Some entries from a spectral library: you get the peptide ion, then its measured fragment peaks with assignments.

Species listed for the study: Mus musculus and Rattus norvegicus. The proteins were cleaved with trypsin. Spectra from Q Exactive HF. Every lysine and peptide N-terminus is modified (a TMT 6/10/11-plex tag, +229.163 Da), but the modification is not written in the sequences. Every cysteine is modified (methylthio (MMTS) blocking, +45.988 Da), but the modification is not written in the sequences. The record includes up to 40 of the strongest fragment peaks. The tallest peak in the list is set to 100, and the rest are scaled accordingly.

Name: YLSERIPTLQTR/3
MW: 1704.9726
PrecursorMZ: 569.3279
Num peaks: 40
112.086 30 imm. R-NH3
115.086 26
116.070 16
120.080 19
136.075 66 imm. Y
158.091 37 y1-NH3
171.112 14 int PT-CO
175.118 50 y1
181.096 22 int PT-H2O
199.106 20 int PT
211.118 13
217.081 12 int SE
230.169 100 whole tag
259.138 14 y2-NH3
294.180 15
356.154 17
365.235 24 a1
376.273 16
393.231 51 b1
439.747 47 b5++
492.798 21 y8++
506.314 32 b2
529.315 13
531.274 33
554.655 17
593.345 24 b3
608.312 26
651.881 19 b9++
700.386 12
715.406 70 y6
722.388 16 b4
739.414 18
774.927 28
775.931 44
801.433 18
819.447 20
828.490 19 y7
861.461 34 b5-NH3
974.548 12 b6-NH3
984.459 13
Confidence in the match: 99%

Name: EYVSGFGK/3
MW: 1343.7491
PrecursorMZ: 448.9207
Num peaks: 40
110.071 3
120.080 100 imm. F
136.075 9 imm. Y
149.022 28
167.033 3
167.054 3
173.149 3
176.159 3
177.101 14 int GF-CO
187.106 4 int VS
188.158 5
205.096 3 int GF
230.169 47 whole tag
290.684 3 y3++
331.216 24 a1
345.685 5
358.207 3
359.210 58 b1
361.022 4
362.024 5
363.021 3
376.273 28 y1
400.273 3
432.292 3
433.294 93 y2
475.341 6
489.356 4
494.278 17 a2
504.330 3
522.273 50 b2
580.362 9 y3
593.346 7 a3
621.341 20 b3
637.383 9 y4
644.376 4
690.359 5 b4-H2O
708.372 15 b4
724.415 7 y5
747.383 6 b5-H2O
765.393 22 b5
Confidence in the match: 99%

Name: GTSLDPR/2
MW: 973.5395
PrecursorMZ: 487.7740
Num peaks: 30
112.086 4 imm. R-NH3
115.086 2
116.070 5
136.075 3
140.081 6
157.107 1 y1-H2O
158.092 9 y1-NH3
175.118 46 y1
188.158 3
195.112 1
230.169 14 whole tag
254.159 4 y2-H2O
255.143 9 y2-NH3
272.170 100 y2
287.189 4 b1
360.242 3 a2
376.273 1
388.237 6 b2
437.784 2
447.273 5 a3
457.255 1 b3-H2O
475.268 7 b3
508.257 1
560.356 6 a4
588.356 5 b4
605.379 1
631.394 4
702.376 4
703.378 76 b5
728.405 1
Confidence in the match: 98%

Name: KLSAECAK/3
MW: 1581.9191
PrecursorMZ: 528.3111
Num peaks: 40
120.080 4
173.149 3
175.118 14
176.159 3
186.152 10
188.159 11
230.169 100 whole tag
247.195 3
280.219 12
294.216 15 b1++
336.760 5
376.272 15 y1
380.777 4
394.274 17 b3++
415.796 4
429.793 5 b4++
447.309 4 y2
480.315 14
494.312 17 b5++
522.311 3 precursor-H2O+++
522.642 10
561.806 4
587.424 3 b1
596.306 10 y3
604.328 4 b7++
647.844 3
676.409 4
677.381 11
704.385 4
711.925 3
712.428 14
712.892 24
713.395 44
713.893 49
725.350 10 y4
796.386 4 y5
847.453 4
883.413 4 y6
996.498 4 y7
1268.671 9
Confidence in the match: 99%